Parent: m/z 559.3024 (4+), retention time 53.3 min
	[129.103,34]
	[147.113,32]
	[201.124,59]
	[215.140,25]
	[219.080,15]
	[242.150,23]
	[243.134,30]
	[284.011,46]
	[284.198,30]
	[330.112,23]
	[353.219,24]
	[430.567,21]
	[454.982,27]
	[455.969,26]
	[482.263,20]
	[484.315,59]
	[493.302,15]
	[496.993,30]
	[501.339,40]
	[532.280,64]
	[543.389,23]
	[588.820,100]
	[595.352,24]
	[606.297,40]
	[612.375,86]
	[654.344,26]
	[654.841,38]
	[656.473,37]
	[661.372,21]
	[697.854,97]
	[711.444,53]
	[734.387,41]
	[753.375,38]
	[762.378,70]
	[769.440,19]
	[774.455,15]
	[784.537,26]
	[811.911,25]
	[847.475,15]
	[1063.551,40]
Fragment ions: 129.10 = y1-H2O, 147.11 = y1, 201.12 = y2-NH3, 215.14 = int. LE-CO, 219.08 = int. SM, 242.15 = int. LQ, 243.13 = int. LE, 353.22 = b3-H2O, 484.32 = b4, 532.28 = y9 2+, 588.82 = y10 2+, 595.35 = b5-NH3, 606.30 = y5, 612.38 = b5, 654.34 = y11 2+, 654.84 = y11 2+ 13C, 697.85 = y12 2+, 711.44 = b6, 734.39 = y6, 753.38 = y13-H2O 2+, 762.38 = y13 2+, 811.91 = y14 2+, 847.48 = y7, 1063.55 = y9
Peptide candidates:
1. KLELQVESMLSEIKMEQAK - 99%
Mods: none; Formula: C96H168N24O32S2; Calculated mass: 2233.1698 Da; Explained intensity: 72%; Protein: Optineurin (OPTN, Q96CV9); Location: 360-378; Taxon: Homo sapiens; Observed mass: 2233.180 Da; Order not shown by the fragments: K1-L4, S11-E12, M15-A18

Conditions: Sample origin: Homo sapiens. Protein cleavage by trypsin. Fragmentation type: HCD.